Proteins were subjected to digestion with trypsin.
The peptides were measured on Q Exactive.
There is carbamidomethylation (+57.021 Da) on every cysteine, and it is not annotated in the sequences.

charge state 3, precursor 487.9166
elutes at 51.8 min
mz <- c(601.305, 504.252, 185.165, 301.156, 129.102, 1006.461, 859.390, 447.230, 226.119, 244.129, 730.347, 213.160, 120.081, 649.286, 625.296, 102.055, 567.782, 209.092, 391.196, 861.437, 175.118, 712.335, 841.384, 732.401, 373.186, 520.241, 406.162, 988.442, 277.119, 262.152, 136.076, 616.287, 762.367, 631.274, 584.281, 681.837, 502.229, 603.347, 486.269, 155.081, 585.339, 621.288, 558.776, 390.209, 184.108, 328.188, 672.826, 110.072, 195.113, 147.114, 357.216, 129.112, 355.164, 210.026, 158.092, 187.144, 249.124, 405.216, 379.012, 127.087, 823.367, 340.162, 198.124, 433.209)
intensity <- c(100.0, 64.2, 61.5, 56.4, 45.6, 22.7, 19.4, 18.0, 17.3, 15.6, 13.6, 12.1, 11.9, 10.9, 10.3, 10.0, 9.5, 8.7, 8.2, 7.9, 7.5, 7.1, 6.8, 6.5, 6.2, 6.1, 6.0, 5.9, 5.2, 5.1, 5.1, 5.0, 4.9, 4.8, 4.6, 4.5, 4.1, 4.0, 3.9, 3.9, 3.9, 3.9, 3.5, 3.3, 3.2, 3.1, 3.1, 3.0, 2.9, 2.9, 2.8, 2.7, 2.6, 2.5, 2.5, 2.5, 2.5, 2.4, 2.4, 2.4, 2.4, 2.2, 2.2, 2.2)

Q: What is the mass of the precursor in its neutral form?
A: The m/z less the proton mass (1.00728), all multiplied by 3, is 1460.728 Da.

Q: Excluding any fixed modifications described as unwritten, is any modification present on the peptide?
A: No modification to report.

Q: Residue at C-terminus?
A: Arginine (R).

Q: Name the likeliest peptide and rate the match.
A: VIDKFEEPGGQSR (99%)

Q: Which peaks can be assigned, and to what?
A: 102.055 -> imm(E), 120.081 -> imm(F), 127.087 -> int PG-CO, 129.112 -> imm(R), 155.081 -> int PG, 158.092 -> y1-NH3, 175.118 -> y1, 185.165 -> a2, 213.160 -> b2, 244.129 -> int DK, 249.124 -> int FE-CO, 262.152 -> y2, 277.119 -> int FE, 301.156 -> y6 2+, 328.188 -> b3, 340.162 -> int PGGQ, 357.216 -> int IDK, 373.186 -> y3-NH3, 390.209 -> y3, 391.196 -> int DKF, 405.216 -> int KFE, 406.162 -> int FEE, 447.230 -> y4, 504.252 -> y5, 520.241 -> int DKFE, 558.776 -> y10-H2O 2+, 567.782 -> y10 2+, 584.281 -> y6-NH3, 585.339 -> b5-H2O, 601.305 -> y6, 603.347 -> b5, 616.287 -> y11-H2O 2+, 625.296 -> y11 2+, 672.826 -> y12-H2O 2+, 681.837 -> y12 2+, 712.335 -> y7-H2O, 730.347 -> y7, 732.401 -> b6, 841.384 -> y8-H2O, 859.390 -> y8, 861.437 -> b7, 988.442 -> y9-H2O, 1006.461 -> y9

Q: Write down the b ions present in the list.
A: b2, b3, b5, b6 and b7.

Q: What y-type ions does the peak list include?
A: y1, y2, y3, y4, y5, y6, y7, y8, y9, y10, y11 and y12.

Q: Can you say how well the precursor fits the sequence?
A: The expected m/z is 487.9159, making the error +1.4 ppm.